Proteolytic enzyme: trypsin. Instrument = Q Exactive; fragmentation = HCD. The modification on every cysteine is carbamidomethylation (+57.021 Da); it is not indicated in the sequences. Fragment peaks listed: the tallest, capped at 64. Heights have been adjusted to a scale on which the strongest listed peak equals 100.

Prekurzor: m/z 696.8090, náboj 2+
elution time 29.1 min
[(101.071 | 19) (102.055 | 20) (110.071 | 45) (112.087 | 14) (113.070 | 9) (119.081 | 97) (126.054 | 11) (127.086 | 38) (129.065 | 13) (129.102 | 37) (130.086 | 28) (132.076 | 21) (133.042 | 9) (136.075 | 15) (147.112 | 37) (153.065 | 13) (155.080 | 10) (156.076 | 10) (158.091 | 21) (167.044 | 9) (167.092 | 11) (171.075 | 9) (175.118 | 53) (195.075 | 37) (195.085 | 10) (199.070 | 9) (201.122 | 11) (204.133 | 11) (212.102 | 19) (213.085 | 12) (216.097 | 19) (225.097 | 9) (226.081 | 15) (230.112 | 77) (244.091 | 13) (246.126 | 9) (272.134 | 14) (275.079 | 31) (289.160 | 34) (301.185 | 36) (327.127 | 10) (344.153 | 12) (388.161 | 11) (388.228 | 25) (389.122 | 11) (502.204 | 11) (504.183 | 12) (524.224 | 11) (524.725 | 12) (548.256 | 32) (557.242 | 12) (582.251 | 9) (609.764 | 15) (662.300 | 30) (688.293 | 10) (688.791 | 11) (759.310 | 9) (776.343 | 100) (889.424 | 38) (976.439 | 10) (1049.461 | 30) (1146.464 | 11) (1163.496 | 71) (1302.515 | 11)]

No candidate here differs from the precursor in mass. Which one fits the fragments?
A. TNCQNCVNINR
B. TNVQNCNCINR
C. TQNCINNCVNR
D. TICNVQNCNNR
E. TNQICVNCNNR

Answer: C
A count of matched b and y ions gives 5 for A, 3 for B, 13 for C, 2 for D and 6 for E.

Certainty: 99%
Peak labels: 101.071 [Imm-Q]; 112.087 [Imm-R-NH3]; 133.042 [Imm-C(cam)]; 158.091 [y1-NH3]; 175.118 [y1]; 212.102 [b2-H2O]; 213.085 [b2-NH3]; 230.112 [b2]; 272.134 [y2-NH3]; 275.079 [int(NC)]; 289.160 [y2]; 327.127 [b3-NH3]; 344.153 [b3]; 388.161 [int(NCI)]; 388.228 [y3]; 389.122 [int(NNC)]; 502.204 [int(NCIN)]; 504.183 [b4]; 548.256 [y4]; 582.251 [y9 2+]; 662.300 [y5]; 688.293 [precursor-NH3 2+]; 688.791 [precursor-NH3 2+ isotope]; 759.310 [y6-NH3]; 776.343 [y6]; 889.424 [y7]; 1049.461 [y8]; 1146.464 [y9-NH3]; 1163.496 [y9]